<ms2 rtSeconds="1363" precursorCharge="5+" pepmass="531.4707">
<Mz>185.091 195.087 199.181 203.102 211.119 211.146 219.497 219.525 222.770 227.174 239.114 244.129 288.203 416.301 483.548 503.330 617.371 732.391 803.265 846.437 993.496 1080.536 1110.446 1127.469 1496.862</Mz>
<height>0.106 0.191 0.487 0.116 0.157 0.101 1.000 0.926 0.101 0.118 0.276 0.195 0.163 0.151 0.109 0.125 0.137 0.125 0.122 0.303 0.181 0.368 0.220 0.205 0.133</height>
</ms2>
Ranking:
1) VATTGEWDKLTQDKSFNDNSKIR | 0.90
PTMs: none; Chemical formula: C114H181N33O40; Mass error: +1.0 ppm; Matched intensity: 25%; Protein match: Pyruvate decarboxylase isozyme 1 (PDC1, P06169); Observed mass: 2652.317 Da
Ions assigned:
m/z 288.203: y2+
m/z 416.301: y3+
m/z 503.330: y4+
m/z 617.371: y5+
m/z 732.391: y6+
m/z 846.437: y7+
m/z 993.496: y8+
m/z 1080.536: y9+

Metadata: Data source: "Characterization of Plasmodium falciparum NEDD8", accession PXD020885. In terms of species, the sample is from Saccharomyces cerevisiae. Experimental condition: strain: BY4741; material: anti-HA immunoprecipitate of cell lysate; genotype: wild type; treatment: anti-HA immunoprecipitation; medium: YPD; extract: in-gel tryptic digest. Protease used: trypsin. The instrument in this experiment was Q Exactive HF; ions were fragmented by HCD.